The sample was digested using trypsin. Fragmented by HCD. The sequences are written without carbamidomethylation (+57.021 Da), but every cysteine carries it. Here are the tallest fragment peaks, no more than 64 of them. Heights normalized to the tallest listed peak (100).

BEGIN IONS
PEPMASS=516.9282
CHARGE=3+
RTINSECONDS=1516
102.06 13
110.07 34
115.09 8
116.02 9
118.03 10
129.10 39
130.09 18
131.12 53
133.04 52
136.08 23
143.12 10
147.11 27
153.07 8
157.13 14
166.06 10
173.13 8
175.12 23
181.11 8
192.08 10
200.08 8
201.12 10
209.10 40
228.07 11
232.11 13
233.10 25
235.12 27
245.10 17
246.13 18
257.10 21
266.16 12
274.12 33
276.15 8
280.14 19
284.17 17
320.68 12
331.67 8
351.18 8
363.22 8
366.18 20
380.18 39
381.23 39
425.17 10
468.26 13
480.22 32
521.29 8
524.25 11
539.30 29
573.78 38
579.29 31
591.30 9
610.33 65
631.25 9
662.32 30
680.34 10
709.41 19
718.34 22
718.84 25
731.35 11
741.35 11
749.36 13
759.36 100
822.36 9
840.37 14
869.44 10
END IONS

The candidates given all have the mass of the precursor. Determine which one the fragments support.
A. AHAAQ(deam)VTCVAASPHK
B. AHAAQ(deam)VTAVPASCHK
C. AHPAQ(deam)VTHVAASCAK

Pick A, AHAAQ(deam)VTCVAASPHK. How many b and y ions match? 15 for A, 9 for B and 2 for C.

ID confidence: confident, 99%
Ion assignments: imm H 110.07, y1-H2O 129.10, y1-NH3 130.09, imm C(cam) 133.04, y1 147.11, a2 181.11, b2 209.10, y2-H2O 266.16, b3 280.14, y2 284.17, b7-H2O++ 331.67, b4 351.18, y3-H2O 363.22, y3 381.23, y4 468.26, b5 480.22, y5-H2O 521.29, y5 539.30, b6 579.29, y6 610.33, b7 680.34, y7 709.41, b8-H2O 822.36, b8 840.37, y8 869.44